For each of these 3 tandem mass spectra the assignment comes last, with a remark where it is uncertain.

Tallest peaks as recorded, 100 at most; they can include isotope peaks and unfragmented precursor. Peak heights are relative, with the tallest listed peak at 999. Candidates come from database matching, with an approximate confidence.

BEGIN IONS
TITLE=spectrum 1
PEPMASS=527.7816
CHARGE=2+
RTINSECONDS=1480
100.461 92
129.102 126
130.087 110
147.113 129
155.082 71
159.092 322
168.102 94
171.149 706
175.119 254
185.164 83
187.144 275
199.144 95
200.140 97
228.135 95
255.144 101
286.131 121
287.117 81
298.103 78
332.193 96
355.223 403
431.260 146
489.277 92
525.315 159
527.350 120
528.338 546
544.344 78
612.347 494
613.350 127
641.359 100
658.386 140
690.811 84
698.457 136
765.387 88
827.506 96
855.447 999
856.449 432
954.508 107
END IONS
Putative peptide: [-17.0265]-QADVNLVNAK 95%
Precursor mass error: +3.0 ppm
Matched intensity: 35%
Backbone bonds with an ion: 6 of 9
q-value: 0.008
Protein: D-3-phosphoglycerate dehydrogenase (Phgdh, Q61753)
Peaks accounted for:
- 147.113: y1
- 332.193: y3
- 431.260: y4
- 544.344: y5
- 658.386: y6
- 298.103: b3
- 129.102: y1-H2O
- 130.087: y1-NH3
- 200.140: y2-H2O
- 641.359: y6-NH3
- 855.447: y8-NH3
- 155.082: a2
- 856.449: y8-NH3 M+1

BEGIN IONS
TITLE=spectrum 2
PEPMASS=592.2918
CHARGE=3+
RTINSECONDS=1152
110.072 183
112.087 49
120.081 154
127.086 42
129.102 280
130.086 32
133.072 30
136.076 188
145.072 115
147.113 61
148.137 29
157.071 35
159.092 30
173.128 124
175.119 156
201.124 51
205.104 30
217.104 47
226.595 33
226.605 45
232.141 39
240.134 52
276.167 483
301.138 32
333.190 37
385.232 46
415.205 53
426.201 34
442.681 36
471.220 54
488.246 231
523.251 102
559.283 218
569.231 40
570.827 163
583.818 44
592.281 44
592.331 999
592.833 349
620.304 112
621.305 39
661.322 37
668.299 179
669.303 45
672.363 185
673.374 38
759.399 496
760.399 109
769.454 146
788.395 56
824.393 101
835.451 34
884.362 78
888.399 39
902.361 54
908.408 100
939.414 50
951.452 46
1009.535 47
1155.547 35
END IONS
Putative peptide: [-17.0265]-QKEGPPPAVDGM[+15.9949]HVWK 85%
Precursor mass error: +1.5 ppm
Matched intensity: 18%
Backbone bonds with an ion: 8 of 15
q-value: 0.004
Protein: Prenylcysteine oxidase 1 (Pcyox1, Q9CQF9)
Peaks accounted for:
- 147.113: y1
- 333.190: y2
- 888.399: y7
- 1155.547: y10
- 240.134: b2
- 426.201: b4
- 523.251: b5
- 620.304: b6
- 788.395: b8
- 129.102: y1-H2O
- 130.086: y1-NH3
- 760.399: a8
- 110.072: imm H
- 159.092: imm W
- 621.305: b6 M+1

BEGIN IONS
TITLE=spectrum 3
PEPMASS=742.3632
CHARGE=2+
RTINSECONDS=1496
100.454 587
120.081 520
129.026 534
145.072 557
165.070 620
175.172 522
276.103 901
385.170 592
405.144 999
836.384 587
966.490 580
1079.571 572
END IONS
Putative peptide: M[+15.9949]QELLQTQDFSK 40%
Peaks accounted for:
- 966.490: y8
- 1079.571: y9
- 276.103: b2
- 405.144: b3
- 836.384: y7-NH3
- 120.081: imm F

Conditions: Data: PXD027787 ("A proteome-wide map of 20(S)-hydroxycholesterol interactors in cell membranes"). Sample species: Mus musculus. Biotinylated probe pulldowns from NIH3T3 cell lysates; on-bead reduction, alkylation and trypsin digestion; C18 stage-tip desalting; TMT6/TMT10 labelling or label-free; Orbitrap Eclipse with real-time search and Q Exactive HF. Sample details: strain: NIH3T3; material: cell lysate; extract: biotinylated 20(S)-hydroxycholesterol probe pulldown. Enzyme used for proteolysis: trypsin. Fragmented using HCD.